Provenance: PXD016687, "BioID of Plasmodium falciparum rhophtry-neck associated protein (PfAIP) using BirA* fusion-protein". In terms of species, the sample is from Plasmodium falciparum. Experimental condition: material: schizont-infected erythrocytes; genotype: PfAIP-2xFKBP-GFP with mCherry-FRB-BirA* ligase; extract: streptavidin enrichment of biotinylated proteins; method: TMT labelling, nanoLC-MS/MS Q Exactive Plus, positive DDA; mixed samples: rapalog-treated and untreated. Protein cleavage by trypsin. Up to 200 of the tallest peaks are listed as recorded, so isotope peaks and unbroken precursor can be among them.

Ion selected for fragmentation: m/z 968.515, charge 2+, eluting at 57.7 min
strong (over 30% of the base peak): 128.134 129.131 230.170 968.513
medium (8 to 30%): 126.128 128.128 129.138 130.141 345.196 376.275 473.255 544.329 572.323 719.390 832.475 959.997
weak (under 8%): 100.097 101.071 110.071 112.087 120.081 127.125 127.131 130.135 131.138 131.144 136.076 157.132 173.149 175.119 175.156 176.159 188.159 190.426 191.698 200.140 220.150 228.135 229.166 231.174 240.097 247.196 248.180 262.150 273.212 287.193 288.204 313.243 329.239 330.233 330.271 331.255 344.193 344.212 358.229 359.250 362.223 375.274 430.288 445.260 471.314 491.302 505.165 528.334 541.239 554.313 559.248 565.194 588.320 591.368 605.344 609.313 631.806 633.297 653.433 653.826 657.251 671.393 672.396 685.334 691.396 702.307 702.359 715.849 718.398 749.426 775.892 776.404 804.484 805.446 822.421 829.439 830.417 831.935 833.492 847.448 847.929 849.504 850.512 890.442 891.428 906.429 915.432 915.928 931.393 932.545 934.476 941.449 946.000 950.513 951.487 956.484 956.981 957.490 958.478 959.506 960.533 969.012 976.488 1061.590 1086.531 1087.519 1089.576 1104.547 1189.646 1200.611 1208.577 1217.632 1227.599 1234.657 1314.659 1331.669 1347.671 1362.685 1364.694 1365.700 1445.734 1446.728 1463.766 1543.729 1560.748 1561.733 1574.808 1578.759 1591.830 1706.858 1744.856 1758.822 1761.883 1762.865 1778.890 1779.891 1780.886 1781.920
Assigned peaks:
128.134 → reporter ion
129.131 → reporter ion
968.513 → precursor^2
230.170 → whole tag
376.275 → y1
719.390 → b4
473.255 → b2
130.141 → reporter ion
572.323 → b3
345.196 → b1
128.128 → reporter ion
129.138 → reporter ion
832.475 → b5
959.997 → precursor-NH3^2
126.128 → reporter ion
544.329 → a3
1217.632 → b8
960.533 → b6
1364.694 → y9
1104.547 → y7
976.488 → y6
1089.576 → b7
127.131 → reporter ion
445.260 → a2
605.344 → y3
131.138 → reporter ion
847.448 → y5
1560.748 → b11
691.396 → a4
491.302 → y2
830.417 → y5-NH3
130.135 → reporter ion
1087.519 → y7-NH3
127.125 → reporter ion
702.359 → b4-NH3
969.012 → precursor^2 M+1
1331.669 → b9
1463.766 → y10
959.506 → precursor-H2O^2
1347.671 → y9-NH3
932.545 → a6
1591.830 → y11
958.478 → y6-H2O
1543.729 → b11-NH3
829.439 → y5-H2O
1200.611 → b8-NH3
120.081 → immonium F
804.484 → a5
101.071 → immonium Q
1086.531 → y7-H2O
231.174 → whole tag M+1
131.144 → reporter ion
359.250 → y1-NH3
1574.808 → y11-NH3
588.320 → y3-NH3
1189.646 → a8
1365.700 → y9 M+1
228.135 → internal-QV
1314.659 → b9-NH3
609.313 → y8^2
200.140 → internal-QV-CO
554.313 → b3-H2O
Call: [+229.1629]-DQVFLQEQNNDK[+229.1629] (confidence 0.99)
Theoretical neutral mass: 1935.0104 Da
Bonds covered: 11 of 11
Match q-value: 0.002
Protein: SWIB/MDM2 domain-containing protein (PF3D7_0611400, C6KSV9)
Protein positions: 525-536
Organism: Plasmodium falciparum
Observed mass: 1935.015 Da